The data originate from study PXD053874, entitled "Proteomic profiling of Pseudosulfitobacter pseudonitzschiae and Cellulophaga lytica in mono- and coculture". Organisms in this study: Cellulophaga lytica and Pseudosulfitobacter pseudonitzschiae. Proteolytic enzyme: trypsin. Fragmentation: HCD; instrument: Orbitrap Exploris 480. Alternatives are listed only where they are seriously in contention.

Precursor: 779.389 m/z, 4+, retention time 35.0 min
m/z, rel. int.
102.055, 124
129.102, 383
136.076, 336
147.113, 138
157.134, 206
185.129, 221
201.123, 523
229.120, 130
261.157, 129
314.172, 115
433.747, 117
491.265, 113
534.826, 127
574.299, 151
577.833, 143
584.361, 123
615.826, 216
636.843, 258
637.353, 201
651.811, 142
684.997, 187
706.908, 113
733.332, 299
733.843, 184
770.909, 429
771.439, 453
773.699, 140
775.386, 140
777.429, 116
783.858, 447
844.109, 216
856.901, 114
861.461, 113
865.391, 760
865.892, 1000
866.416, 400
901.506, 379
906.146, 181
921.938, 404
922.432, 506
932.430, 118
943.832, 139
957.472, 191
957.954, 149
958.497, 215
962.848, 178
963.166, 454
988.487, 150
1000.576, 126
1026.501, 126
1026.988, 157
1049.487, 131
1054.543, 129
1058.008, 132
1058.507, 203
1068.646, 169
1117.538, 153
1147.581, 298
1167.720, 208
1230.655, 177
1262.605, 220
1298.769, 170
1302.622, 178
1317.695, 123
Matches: {"KTLLTAGSEVSNALYTYNAETEKYEYR": "good, 90%"}
Molecular formula: C138H212N34O48
Explained intensity: 40%
Cleavages seen: 10 of 26
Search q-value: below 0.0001
Neutral mass: 3113.527 Da
Fragment assignments: 988.487 (y7), 1117.538 (y8), 1302.622 (y10), 651.811 (y10 2+), 733.332 (y11 2+), 783.858 (y12 2+), 865.391 (y13 2+), 921.938 (y14 2+), 957.472 (y15 2+), 1058.008 (y17 2+), 901.506 (b9), 1000.576 (b10), 636.843 (b13 2+), 1049.487 (y17-NH3 2+), 102.055 (immonium E), 136.076 (immonium Y), 865.892 (y13 2+ M+1), 922.432 (y14 2+ M+1), 1058.507 (y17 2+ M+1)